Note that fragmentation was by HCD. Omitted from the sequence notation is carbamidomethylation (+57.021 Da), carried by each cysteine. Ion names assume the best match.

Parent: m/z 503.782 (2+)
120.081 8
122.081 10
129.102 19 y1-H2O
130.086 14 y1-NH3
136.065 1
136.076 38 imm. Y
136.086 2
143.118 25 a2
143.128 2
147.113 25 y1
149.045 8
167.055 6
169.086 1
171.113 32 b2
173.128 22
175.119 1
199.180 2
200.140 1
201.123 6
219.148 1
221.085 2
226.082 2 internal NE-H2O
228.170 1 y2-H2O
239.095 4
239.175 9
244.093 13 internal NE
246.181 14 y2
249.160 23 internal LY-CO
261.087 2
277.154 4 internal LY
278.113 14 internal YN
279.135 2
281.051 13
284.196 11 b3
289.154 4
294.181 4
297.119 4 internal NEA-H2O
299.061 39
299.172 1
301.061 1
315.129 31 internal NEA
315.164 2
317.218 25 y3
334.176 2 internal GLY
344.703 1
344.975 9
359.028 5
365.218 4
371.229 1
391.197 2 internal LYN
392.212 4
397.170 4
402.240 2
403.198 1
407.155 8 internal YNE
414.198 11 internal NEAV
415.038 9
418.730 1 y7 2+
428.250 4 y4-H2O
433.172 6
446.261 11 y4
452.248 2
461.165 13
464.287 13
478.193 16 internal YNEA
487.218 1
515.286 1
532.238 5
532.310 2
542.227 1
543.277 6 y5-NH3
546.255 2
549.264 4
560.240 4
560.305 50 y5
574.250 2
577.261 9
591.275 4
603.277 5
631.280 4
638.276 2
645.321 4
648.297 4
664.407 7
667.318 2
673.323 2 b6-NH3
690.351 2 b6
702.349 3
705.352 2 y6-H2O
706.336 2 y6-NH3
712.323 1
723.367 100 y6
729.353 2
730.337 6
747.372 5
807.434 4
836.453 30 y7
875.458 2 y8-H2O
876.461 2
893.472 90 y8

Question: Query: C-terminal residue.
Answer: That is lysine (K).

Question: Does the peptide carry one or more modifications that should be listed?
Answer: No, none to report.

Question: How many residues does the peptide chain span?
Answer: The peptide has 9 residues.

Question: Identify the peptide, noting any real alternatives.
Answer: LGLYNEAVK [very strong]

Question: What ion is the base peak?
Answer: m/z 723.367 is y6: the last 6 residues (YNEAVK), charge 1+.

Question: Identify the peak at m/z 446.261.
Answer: The ion at m/z 446.261 is y4, corresponding to the last 4 residues (EAVK), charge 1+.

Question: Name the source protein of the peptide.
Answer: Replication protein A 14 kDa subunit (RPA3, P35244), residues 96 to 104.